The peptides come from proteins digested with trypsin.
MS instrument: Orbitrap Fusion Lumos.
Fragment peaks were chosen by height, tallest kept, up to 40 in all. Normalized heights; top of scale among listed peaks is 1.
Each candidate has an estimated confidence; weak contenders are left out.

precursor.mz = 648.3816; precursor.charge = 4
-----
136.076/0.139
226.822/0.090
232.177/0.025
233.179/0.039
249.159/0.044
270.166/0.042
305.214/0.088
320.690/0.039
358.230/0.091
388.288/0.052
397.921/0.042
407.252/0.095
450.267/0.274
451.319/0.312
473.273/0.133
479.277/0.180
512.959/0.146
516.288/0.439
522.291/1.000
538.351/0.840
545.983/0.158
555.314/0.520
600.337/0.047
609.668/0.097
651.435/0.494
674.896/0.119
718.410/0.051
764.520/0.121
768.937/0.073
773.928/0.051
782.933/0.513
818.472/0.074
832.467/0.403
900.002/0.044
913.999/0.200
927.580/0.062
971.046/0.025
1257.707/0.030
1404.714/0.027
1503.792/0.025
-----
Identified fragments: 136.076 imm. Y, 270.166 b2++, 305.214 whole tag, 320.690 b3++, 358.230 b4+++, 407.252 b5+++, 450.267 b6+++, 451.319 y1, 479.277 b7+++, 522.291 b8+++, 538.351 y2, 555.314 b9+++, 609.668 b10+++, 651.435 y3, 674.896 b6++, 718.410 b7++, 764.520 y4, 773.928 b8-H2O++, 782.933 b8++, 832.467 b9++, 913.999 b10++, 927.580 y5
Best match: [TMTpro]-PHTK[TMTpro]FESEVYILSK[TMTpro]
Posterior probability: 99%
Molecular formula: C102[13C]21H195N21[15N]6O32
Theoretical neutral mass: 2589.4988 Da
Precursor mass error: -0.6 ppm
Cleavages seen: 12 of 13